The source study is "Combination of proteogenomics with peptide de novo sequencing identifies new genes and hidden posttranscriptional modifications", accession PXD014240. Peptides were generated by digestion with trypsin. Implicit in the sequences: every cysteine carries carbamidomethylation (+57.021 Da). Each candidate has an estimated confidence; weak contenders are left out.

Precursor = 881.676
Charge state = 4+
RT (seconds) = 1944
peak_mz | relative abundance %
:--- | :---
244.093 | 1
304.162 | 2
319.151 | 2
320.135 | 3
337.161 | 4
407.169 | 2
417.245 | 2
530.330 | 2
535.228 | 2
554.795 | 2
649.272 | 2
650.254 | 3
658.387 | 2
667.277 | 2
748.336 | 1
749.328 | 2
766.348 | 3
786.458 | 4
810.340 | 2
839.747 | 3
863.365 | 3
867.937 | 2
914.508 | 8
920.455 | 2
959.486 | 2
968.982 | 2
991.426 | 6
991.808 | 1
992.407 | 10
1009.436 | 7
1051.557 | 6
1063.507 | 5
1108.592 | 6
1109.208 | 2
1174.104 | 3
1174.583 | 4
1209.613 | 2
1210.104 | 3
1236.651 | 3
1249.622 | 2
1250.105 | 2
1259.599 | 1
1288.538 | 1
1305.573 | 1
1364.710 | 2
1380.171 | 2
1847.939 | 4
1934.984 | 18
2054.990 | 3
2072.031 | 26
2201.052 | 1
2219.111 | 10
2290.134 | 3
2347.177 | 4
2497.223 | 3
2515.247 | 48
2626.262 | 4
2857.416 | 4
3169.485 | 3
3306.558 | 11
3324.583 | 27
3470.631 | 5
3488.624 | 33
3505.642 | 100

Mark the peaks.
m/z 304.162: y2
m/z 417.245: y3
m/z 530.330: y4
m/z 658.387: y5
m/z 786.458: y6
m/z 914.508: y7
m/z 1051.557: y8
m/z 1108.592: y9
m/z 554.795: y9²⁺
m/z 1236.651: y10
m/z 1364.710: y11
m/z 867.937: y14²⁺
m/z 1847.939: y15
m/z 1934.984: y16
m/z 2072.031: y17
m/z 2219.111: y18
m/z 2290.134: y19
m/z 2347.177: y20
m/z 1174.104: y20²⁺
m/z 1209.613: y21²⁺
m/z 2515.247: y22
m/z 2857.416: y25
m/z 3324.583: y29
m/z 337.161: b3
m/z 667.277: b6
m/z 766.348: b7
m/z 1009.436: b9
m/z 1305.573: b13
m/z 959.486: y16-NH3²⁺
m/z 2054.990: y17-NH3
m/z 2201.052: y18-H2O
m/z 2497.223: y22-H2O
m/z 1249.622: y22-NH3²⁺
m/z 2626.262: y23-H2O
m/z 3169.485: y28-H2O
m/z 3306.558: y29-H2O
m/z 319.151: b3-H2O
m/z 320.135: b3-NH3
m/z 407.169: b4-NH3
m/z 535.228: b5-NH3
m/z 649.272: b6-H2O
m/z 650.254: b6-NH3
m/z 748.336: b7-H2O
m/z 749.328: b7-NH3
m/z 863.365: b8-NH3
m/z 991.426: b9-H2O
m/z 992.407: b9-NH3
m/z 1288.538: b13-NH3
m/z 244.093: QD internal
m/z 1210.104: y21²⁺+i

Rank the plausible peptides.
QAHSQDVNEPAGAFHSLNQQQQGHQQQLLER
Match confidence: firm

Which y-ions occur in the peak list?
y2, y3, y4, y5, y6, y7, y8, y9, y10, y11, y14, y15, y16, y17, y18, y19, y20, y21, y22, y25 and y29.